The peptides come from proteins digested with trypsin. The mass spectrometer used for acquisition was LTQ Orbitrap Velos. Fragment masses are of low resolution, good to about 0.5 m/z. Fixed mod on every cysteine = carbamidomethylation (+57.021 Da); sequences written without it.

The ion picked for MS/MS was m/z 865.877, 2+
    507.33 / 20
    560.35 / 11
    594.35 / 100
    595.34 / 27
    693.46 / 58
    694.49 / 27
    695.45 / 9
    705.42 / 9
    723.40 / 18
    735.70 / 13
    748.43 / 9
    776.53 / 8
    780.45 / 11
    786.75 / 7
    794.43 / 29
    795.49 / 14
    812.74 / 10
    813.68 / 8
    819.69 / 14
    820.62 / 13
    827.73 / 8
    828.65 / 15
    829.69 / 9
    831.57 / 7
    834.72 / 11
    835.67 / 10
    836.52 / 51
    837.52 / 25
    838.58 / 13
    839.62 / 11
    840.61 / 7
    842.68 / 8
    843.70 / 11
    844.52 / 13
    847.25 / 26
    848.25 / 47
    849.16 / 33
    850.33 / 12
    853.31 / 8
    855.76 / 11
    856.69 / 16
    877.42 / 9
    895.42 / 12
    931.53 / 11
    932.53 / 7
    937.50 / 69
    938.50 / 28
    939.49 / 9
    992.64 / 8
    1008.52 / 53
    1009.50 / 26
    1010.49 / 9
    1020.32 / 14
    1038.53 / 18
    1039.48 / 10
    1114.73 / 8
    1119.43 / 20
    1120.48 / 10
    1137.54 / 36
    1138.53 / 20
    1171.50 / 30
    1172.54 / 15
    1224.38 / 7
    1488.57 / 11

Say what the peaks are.
y4 = 507.33, b5 = 560.35, y5 = 594.35, y5 M+1 = 595.34, y6 = 693.46, y6 M+1 = 694.49, b6-H2O = 705.42, b6 = 723.40, b7-H2O = 776.53, b7 = 794.43, b7 M+1 = 795.49, y7 = 836.52, y7 M+1 = 837.52, b8-H2O = 877.42, b8 = 895.42, y8 = 937.50, y8 M+1 = 938.50, y9 = 1008.52, y9 M+1 = 1009.50, b9 = 1038.53, b9 M+1 = 1039.48, b10 = 1137.54, b10 M+1 = 1138.53, y10 = 1171.50, y10 M+1 = 1172.54, y13 = 1488.57

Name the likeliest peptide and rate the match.
- IEDSDYATE(+14.02)VSNMSR | 90%

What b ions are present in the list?
b5, b6, b7, b8, b9 and b10.

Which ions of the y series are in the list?
y4, y5, y6, y7, y8, y9, y10 and y13.